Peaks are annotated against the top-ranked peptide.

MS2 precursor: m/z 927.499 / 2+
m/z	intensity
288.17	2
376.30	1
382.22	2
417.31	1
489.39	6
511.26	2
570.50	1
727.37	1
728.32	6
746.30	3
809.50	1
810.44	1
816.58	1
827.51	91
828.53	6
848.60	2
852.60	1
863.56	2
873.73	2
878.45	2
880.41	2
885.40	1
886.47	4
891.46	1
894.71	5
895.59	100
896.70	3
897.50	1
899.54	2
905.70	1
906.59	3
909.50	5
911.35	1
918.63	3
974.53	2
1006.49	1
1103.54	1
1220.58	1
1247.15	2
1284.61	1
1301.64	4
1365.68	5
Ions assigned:
y2 489.39
b11 1365.68
y5-NH3 863.56
b2-H2O 382.22
b7-H2O 827.51
prec-H2O²⁺ 918.63
b7-H2O+i 828.53
Possible identities:
- [TMT6plex]-LGGISSTEEM[Oxidation]DLK[TMT6plex] (0.99)
Modifications: a TMT 6/10/11-plex tag on the N-terminus, oxidation on M10 and a TMT 6/10/11-plex tag on K13
Formula: C73[13C]8H138N16[15N]2O28S
Theoretical neutral mass: 1852.9858 Da
Share of listed intensity explained: 40%
Bond coverage: 1 of 12

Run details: Organism: Homo sapiens. Experimental condition: fraction: 2. Enzyme used for proteolysis: trypsin. Mass spectrometer Orbitrap Fusion Lumos, fragmentation CID. Fragments were measured at unit resolution, so match them within 0.5 m/z.